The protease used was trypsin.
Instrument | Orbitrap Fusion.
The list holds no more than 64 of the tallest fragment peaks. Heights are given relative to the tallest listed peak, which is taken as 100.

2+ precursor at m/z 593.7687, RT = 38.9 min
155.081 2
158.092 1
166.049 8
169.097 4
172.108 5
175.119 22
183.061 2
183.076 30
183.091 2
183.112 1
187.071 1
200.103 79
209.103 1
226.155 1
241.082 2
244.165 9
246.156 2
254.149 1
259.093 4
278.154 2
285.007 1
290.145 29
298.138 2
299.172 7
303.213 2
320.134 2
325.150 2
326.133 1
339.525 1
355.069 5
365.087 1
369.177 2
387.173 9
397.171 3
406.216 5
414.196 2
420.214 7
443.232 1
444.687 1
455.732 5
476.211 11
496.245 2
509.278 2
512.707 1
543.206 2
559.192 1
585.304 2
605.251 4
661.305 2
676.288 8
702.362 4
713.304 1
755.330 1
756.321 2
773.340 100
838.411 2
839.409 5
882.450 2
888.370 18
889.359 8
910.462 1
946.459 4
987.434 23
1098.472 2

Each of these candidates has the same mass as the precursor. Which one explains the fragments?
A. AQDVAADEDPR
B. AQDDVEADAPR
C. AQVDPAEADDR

AQVDPAEADDR, candidate C. Tally of matched b and y ions: 6 for A, 3 for B and 13 for C.

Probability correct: 99%
Peak labels:
y1-NH3: 158.092
int(PA): 169.097
a2: 172.108
y1: 175.119
b2-NH3: 183.076
int(AD): 187.071
b2: 200.103
y2: 290.145
int(PAE): 298.138
b3: 299.172
int(PAEA): 369.177
y7²⁺: 387.173
b4-NH3: 397.171
b4: 414.196
y8²⁺: 444.687
y4: 476.211
y5: 605.251
y6: 676.288
y7-H2O: 755.330
y7-NH3: 756.321
y7: 773.340
y8: 888.370
y9: 987.434
y10-NH3: 1098.472